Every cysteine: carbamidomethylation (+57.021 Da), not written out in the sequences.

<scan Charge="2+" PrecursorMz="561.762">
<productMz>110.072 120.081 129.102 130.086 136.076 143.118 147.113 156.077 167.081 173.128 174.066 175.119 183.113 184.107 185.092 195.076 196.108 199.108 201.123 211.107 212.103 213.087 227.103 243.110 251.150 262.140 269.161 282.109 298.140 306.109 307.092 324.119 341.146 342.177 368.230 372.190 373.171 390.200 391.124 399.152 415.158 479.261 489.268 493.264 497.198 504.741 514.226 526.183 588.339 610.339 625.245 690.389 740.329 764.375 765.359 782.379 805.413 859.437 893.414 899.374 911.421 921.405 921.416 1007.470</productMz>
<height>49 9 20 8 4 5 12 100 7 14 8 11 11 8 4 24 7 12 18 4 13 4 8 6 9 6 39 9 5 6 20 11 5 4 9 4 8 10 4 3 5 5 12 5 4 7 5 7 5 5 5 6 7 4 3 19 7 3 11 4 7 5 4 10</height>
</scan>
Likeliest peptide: NPEGDNQVLH [confident, 99%]
Monoisotopic mass: 1121.5102 Da | Taxon: Spodoptera frugiperda | Measured neutral mass: 1121.509 Da | Termini: one end was not made by the enzyme | Order not shown by the fragments: G4-Q7
Peak labels: immonium H 110.072, y1 156.077, a2 184.107, b2-NH3 195.076, int. PE-CO 199.108, b2 212.103, int. PE 227.103, int. NQ 243.110, y2-H2O 251.150, y2 269.161, b3-NH3 324.119, b3 341.146, int. NQV 342.177, y3 368.230, int. PEGD 399.152, int. GDNQ 415.158, y4-NH3 479.261, y9++ 504.741, y7-H2O 764.375, y7-NH3 765.359, y7 782.379, y8-H2O 893.414, y8 911.421

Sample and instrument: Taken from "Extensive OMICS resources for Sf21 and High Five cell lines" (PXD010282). Organisms in this study: Spodoptera frugiperda and Trichoplusia ni. Recorded for this sample: strain: Sf21; material: cells; extract: tryptic peptides, high pH reversed-phase prefractionated; method: MaxQuant Andromeda peak list, HCD FTMS. Protease for the digest: trypsin. The peak lists were processed by MaxQuant, which moves fragments of known charge to their 1+ m/z.